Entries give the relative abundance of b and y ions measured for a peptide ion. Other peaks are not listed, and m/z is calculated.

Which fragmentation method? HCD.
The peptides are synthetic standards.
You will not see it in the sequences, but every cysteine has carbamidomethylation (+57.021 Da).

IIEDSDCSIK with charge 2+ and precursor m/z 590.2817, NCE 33
147.113 115 y1
227.175 290 b2
260.197 65 y2
347.229 97 y3
355.163 10 y6²⁺
356.218 20 b3
471.245 9 b4
477.198 12 y8²⁺
507.260 191 y4
533.740 18 y9²⁺
622.286 68 y5
709.319 200 y6
824.345 296 y7
953.388 999 y8
1066.472 225 y9

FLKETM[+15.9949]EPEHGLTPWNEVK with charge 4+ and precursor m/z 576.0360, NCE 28
147.113 197 y1
246.181 143 y2
261.160 142 b2
383.694 90 b6²⁺
386.703 999 y6²⁺
389.255 69 b3
437.223 115 y11³⁺
437.227 115 y7²⁺
439.204 88 b11³⁺
448.215 66 b7²⁺
476.899 96 b12³⁺
489.267 477 y4
496.742 60 b8²⁺
510.582 102 b13³⁺
658.303 192 b11²⁺
675.346 439 y5
680.995 492 y17³⁺
703.857 289 y12²⁺
714.845 499 b12²⁺
718.689 237 y18³⁺
719.010 383 b18³⁺
765.369 687 b13²⁺
766.380 368 b6
768.378 113 y13²⁺
772.399 779 y6
873.446 145 y7
1043.552 75 y9

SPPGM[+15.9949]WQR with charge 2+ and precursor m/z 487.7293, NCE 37
175.119 444 y1
185.092 517 b2
282.145 16 b3
303.178 79 y2
339.166 15 b4
395.687 343 y6²⁺
444.213 277 y7²⁺
489.257 148 y3
636.292 47 y4
693.314 249 y5
790.366 999 y6

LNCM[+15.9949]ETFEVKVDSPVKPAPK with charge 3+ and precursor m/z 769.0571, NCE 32
147.113 177 y1
228.134 434 b2
244.166 650 y2
368.739 100 y7²⁺
388.165 257 b3
412.255 999 y4
535.200 105 b4
540.350 237 y5
583.351 273 y11²⁺
632.885 125 y12²⁺
736.472 325 y7
770.940 265 y14²⁺
821.464 379 y15²⁺
823.504 477 y8
885.985 391 y16²⁺
938.531 445 y9
959.503 412 y17²⁺
1037.599 624 y10
1039.518 502 y18²⁺
1096.540 205 y19²⁺
1165.694 243 y11
1264.762 133 y12

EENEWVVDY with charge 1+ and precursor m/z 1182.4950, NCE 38
182.081 96 y1
259.092 657 b2
297.108 162 y2
373.135 999 b3
502.178 762 b4
688.257 309 b5
787.326 215 b6

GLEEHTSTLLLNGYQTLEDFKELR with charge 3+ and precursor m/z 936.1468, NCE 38
171.113 215 b2
175.119 898 y1
288.203 687 y2
417.246 234 y3
525.285 168 y8²⁺
545.341 190 y4
566.257 282 b5
667.305 329 b6
683.354 139 b13²⁺
692.409 999 y5
754.337 131 b7
807.436 582 y6
855.384 394 b8
936.479 959 y7
968.468 779 b9
1049.563 686 y8
1081.552 794 b10
1150.610 879 y9
1194.636 162 b11
1195.597 113 b21²⁺
1278.669 391 y10
1308.679 96 b12
1316.661 107 b23²⁺
1365.701 161 b13
1441.732 117 y11
1498.754 185 y12
1528.764 134 b14
1612.797 141 y13

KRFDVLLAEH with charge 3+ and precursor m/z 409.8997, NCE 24
156.077 506 y1
235.124 128 y4²⁺
274.153 258 b4²⁺
285.119 124 y2
285.203 12 b2
291.666 129 y5²⁺
323.687 174 b5²⁺
341.200 18 y6²⁺
356.156 538 y3
380.229 335 b6²⁺
436.771 84 b7²⁺
469.241 999 y4
472.290 28 b8²⁺
536.811 53 b9²⁺
547.299 169 b4
550.298 37 y9²⁺
582.325 263 y5
646.367 248 b5
681.393 82 y6
759.451 160 b6
872.535 12 b7
943.572 14 b8

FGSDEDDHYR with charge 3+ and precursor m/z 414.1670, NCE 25
175.119 50 y1
205.097 102 b2
238.124 30 y3²⁺
292.129 12 b3
295.638 65 y4²⁺
338.182 89 y2
353.151 28 y5²⁺
407.156 7 b4
417.672 101 y6²⁺
475.186 181 y7²⁺
475.241 82 y3
518.702 365 y8²⁺
547.213 999 y9²⁺
590.268 60 y4
705.295 113 y5
834.338 65 y6
949.365 47 y7

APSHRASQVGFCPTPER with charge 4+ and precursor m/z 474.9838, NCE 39
169.097 119 b2
175.119 672 y1
256.129 36 b3
300.161 33 y5²⁺
304.162 116 y2
354.183 28 b7²⁺
401.214 999 y3
418.212 359 b8²⁺
467.746 147 b9²⁺
496.257 476 b10²⁺
502.262 120 y4
549.289 86 b5
569.791 128 b11²⁺
599.315 525 y5
620.326 28 b6
707.358 67 b7
835.417 219 b8
934.485 33 b9
991.507 243 b10
1138.575 34 b11